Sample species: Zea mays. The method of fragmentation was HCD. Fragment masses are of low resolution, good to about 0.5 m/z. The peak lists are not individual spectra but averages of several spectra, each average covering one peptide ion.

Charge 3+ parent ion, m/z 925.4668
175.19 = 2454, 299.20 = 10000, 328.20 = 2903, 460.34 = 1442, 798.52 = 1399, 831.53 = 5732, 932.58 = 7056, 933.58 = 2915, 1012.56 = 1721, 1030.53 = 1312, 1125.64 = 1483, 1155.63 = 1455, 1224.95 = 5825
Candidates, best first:
* YYLLMNRPEVSDTLFTWADLQAK (toss-up)
Peak annotations:
| m/z | ion |
|---|---|
| 299.20 | a2 |
| 328.20 | y3-H2O |
| 798.52 | b6 |
| 831.53 | y7 |
| 932.58 | y8 |
| 933.58 | y8 isotope |
| 1224.95 | y21 2+ |